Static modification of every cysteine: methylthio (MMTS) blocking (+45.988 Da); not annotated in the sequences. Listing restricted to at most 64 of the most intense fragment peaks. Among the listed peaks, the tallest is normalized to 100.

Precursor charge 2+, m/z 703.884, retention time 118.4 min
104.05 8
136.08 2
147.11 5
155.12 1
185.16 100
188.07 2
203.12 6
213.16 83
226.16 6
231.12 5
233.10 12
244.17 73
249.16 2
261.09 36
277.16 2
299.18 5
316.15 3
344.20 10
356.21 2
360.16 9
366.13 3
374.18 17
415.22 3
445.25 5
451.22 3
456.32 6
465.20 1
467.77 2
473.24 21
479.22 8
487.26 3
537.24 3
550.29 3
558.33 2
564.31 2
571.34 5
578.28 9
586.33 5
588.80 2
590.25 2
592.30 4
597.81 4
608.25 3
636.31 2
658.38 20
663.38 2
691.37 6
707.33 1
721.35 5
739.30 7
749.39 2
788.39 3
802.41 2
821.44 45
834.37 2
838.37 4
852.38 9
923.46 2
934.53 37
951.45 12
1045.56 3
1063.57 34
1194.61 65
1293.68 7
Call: IVMELYSDIVPK
Match probability: 99%
Mods: none | Elemental formula: C65H107N13O19S | Intensity explained: 89%
Annotation: y(1) 147.11 | y(2) 244.17 | y(4) 456.32 | y(5) 571.34 | y(6) 658.38 | y(7) 821.44 | y(8) 934.53 | y(8)++ 467.77 | y(9) 1063.57 | y(10) 1194.61 | y(10)++ 597.81 | y(11) 1293.68 | b(2) 213.16 | b(3) 344.20 | b(4) 473.24 | b(5) 586.33 | b(6) 749.39 | b(8) 951.45 | y(2)-H2O 226.16 | y(9)-H2O 1045.56 | y(10)-H2O++ 588.80 | a(2) 185.16 | a(4) 445.25 | a(5) 558.33 | a(8) 923.46 | int(VM-CO) 203.12 | int(VM) 231.12 | int(ME-CO) 233.10 | int(LY-CO) 249.16 | int(ME) 261.09 | int(LY) 277.16 | int(SDI) 316.15 | int(VME) 360.16 | int(YSD) 366.13 | int(MEL) 374.18 | int(SDIV) 415.22 | int(LYSD) 479.22 | int(MELY) 537.24 | imm. M 104.05 | imm. Y 136.08

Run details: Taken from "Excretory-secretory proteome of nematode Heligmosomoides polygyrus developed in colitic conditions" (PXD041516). This sample is of Heligmosomoides polygyrus bakeri origin. Experimental condition: material: excretory-secretory products; time: L4 stage (6 days post infection). Digestion was done with trypsin. Instrument: LTQ Orbitrap Elite.